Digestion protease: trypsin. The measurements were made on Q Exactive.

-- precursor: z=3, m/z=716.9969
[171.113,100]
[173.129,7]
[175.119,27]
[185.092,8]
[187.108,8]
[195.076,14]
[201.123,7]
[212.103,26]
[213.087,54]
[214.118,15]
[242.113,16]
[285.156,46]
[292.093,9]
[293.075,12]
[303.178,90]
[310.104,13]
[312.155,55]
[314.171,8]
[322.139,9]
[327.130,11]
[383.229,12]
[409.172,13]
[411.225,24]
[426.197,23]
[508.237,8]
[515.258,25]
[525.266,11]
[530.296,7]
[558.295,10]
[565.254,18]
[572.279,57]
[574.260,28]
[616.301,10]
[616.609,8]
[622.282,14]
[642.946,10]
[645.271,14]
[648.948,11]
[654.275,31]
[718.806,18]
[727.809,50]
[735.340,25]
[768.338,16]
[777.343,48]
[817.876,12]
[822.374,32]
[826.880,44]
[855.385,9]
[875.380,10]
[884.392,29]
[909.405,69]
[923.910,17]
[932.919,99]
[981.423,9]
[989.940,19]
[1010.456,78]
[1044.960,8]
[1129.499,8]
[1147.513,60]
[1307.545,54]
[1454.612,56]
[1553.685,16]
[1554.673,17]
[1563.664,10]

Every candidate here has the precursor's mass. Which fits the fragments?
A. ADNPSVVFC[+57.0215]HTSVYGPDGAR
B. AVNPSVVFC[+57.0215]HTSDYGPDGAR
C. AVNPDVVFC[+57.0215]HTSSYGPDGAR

C

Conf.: 0.99
Peaks accounted for:
* 171.113 = b2
* 175.119 = y1
* 185.092 = internal PD-28
* 212.103 = internal NP
* 213.087 = internal PD
* 214.118 = internal VN
* 285.156 = b3
* 303.178 = y3
* 312.155 = internal PDV
* 314.171 = internal DVV
* 327.130 = internal NPD
* 411.225 = internal PDVV
* 426.197 = internal VNPD
* 515.258 = y5
* 558.295 = internal PDVVF
* 565.254 = y11-18(2+)
* 572.279 = y6
* 574.260 = y11(2+)
* 622.282 = y17(3+)
* 645.271 = y12-18(2+)
* 654.275 = y12(2+)
* 718.806 = y13-18(2+)
* 727.809 = y13(2+)
* 735.340 = y7
* 768.338 = y14-18(2+)
* 777.343 = y14(2+)
* 822.374 = y8
* 826.880 = y15(2+)
* 875.380 = y16-18(2+)
* 884.392 = y16(2+)
* 909.405 = y9
* 923.910 = b17(2+)
* 932.919 = y17(2+)
* 981.423 = y18-17(2+)
* 989.940 = y18(2+)
* 1010.456 = y10
* 1129.499 = y11-18
* 1147.513 = y11
* 1307.545 = y12
* 1454.612 = y13
* 1553.685 = y14